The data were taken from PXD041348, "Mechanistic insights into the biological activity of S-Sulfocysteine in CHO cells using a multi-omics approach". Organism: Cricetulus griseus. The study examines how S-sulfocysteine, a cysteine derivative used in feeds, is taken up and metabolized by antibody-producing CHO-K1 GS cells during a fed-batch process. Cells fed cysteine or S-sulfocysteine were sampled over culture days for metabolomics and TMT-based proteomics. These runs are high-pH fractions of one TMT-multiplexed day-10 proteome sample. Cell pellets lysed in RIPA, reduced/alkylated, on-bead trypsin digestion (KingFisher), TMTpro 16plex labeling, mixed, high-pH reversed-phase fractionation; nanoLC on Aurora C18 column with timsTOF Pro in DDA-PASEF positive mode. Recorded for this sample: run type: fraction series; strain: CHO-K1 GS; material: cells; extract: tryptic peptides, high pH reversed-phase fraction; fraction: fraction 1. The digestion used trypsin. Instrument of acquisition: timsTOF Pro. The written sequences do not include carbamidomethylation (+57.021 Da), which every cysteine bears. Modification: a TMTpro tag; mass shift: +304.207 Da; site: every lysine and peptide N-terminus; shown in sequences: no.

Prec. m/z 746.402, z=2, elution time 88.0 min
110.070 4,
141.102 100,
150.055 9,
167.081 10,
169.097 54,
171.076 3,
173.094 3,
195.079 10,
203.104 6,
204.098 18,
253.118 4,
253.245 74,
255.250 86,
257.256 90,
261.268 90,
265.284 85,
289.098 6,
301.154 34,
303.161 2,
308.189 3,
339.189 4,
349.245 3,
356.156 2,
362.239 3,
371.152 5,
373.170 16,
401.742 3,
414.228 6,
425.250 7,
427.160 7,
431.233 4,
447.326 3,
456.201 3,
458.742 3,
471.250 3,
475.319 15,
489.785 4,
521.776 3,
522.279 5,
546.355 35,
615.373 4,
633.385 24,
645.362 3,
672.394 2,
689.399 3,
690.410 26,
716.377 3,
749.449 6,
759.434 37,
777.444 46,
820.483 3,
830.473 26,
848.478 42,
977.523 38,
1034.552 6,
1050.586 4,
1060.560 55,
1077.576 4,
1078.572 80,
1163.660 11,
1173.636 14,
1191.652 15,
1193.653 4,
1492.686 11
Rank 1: GLASGSAETLPAN
How sure: 0.99
Elemental formula: C57[13C]7H107N15[15N]2O23
Matched intensity: 54%
Observed mass: 1490.789 Da
Cleavage: one end was not made by the enzyme
Stretches of unproven order: A12-N13
Fragment assignments: y2 204.10, y3 301.15, y4 414.23, b1 362.24, b2 475.32, b3 546.36, b4 633.39, b5 690.41, b6 777.44, b7 848.48, b8 977.52, b9 1078.57, b10 1191.65, b4-H2O 615.37, b5-H2O 672.39, b6-H2O 759.43, b7-H2O 830.47, b9-H2O 1060.56, b10-H2O 1173.64, a2 447.33, a6 749.45, a7 820.48, a10 1163.66, PA-CO internal 141.10, PA internal 169.10